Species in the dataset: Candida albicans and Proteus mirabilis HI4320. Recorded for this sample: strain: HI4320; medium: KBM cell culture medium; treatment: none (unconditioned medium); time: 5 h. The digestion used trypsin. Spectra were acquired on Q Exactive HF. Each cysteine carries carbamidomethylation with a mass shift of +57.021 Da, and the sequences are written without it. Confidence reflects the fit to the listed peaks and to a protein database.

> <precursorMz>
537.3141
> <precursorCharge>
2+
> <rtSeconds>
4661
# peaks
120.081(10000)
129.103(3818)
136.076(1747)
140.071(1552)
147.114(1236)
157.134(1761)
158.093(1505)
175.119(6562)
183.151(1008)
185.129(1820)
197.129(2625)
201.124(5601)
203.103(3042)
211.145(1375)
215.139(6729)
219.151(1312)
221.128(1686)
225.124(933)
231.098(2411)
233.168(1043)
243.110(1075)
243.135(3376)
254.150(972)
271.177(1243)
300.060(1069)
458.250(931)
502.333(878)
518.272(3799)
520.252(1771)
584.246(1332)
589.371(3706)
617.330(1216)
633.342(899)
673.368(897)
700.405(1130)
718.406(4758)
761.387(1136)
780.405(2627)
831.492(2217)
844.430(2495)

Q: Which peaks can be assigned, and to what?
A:
y1	175.119
y4	502.333
y5	589.371
y6	718.406
y7	831.492
b2	243.135
y1-NH3	158.093
y2-NH3	271.177
y6-H2O	700.405
b2-H2O	225.124
a2	215.139

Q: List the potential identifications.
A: ELIESTILR
Estimated confidence: 99%
Close rivals: none found

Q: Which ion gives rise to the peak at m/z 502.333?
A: m/z 502.333 is due to y4, that is, the last 4 residues (TILR), charge 1+.

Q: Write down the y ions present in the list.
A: y1, y4, y5, y6 and y7.

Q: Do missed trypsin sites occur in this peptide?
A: None present.

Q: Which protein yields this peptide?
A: Methyl-accepting chemotaxis protein (PMI2808, B4EYX2, Proteus mirabilis), residues 420 to 428.